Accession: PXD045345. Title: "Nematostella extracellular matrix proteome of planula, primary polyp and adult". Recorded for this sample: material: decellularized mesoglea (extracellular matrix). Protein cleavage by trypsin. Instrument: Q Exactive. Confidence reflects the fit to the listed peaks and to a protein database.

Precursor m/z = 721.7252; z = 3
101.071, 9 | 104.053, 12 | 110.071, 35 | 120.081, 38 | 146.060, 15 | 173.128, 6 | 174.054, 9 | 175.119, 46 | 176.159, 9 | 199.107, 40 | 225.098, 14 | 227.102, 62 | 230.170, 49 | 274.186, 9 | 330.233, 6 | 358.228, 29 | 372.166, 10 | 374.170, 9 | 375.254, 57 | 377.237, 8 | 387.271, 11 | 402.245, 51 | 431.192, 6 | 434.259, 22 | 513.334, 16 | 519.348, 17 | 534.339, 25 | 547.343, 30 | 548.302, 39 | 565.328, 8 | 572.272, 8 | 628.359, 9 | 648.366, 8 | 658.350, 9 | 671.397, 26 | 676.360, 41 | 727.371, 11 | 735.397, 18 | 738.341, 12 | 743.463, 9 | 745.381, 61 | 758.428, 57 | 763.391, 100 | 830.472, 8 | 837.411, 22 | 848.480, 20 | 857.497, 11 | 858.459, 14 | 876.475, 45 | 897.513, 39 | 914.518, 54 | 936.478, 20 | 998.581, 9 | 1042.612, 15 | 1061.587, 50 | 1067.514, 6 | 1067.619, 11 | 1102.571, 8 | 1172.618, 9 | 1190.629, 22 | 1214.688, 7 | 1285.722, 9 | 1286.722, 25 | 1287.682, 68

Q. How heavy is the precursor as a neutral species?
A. Neutral mass = 3 × (m/z − 1.00728) = 2162.154 Da.

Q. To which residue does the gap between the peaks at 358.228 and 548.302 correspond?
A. The step is 190.074; tryptophan (W) with oxidation to kynurenine has residue mass 190.074 and matches it.

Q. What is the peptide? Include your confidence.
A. (+229.16)-QW(+3.99)QSLPEFGVSHFIVR
Match confidence: 0.90

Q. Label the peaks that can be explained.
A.
ion	m/z
imm Q	101.071
imm H	110.071
imm F	120.081
y1	175.119
internal-PE-CO	199.107
internal-SH	225.098
internal-PE	227.102
whole tag	230.170
y2	274.186
a1	330.233
b1	358.228
internal-SHF	372.166
internal-PEF	374.170
y3	387.271
internal-PEFG	431.192
y4	534.339
b2	548.302
a3	648.366
b3-H2O	658.350
y5	671.397
b3	676.360
y13-H2O 2+	735.397
b4-H2O	745.381
y6	758.428
b4	763.391
a5	848.480
y7	857.497
b5-H2O	858.459
b5	876.475
y8	914.518
b14-H2O 2+	936.478
y9	1061.587
b7	1102.571
y10-H2O	1172.618
y10	1190.629
y11	1287.682

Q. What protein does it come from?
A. FERM domain-containing protein (NEMVEDRAFT_v1g212713, A7SIB3), residues 519 to 534.

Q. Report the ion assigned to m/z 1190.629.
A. You are looking at y10 at m/z 1190.629, which corresponds to the last 10 residues (EFGVSHFIVR), charge 1+.

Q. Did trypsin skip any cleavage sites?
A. None.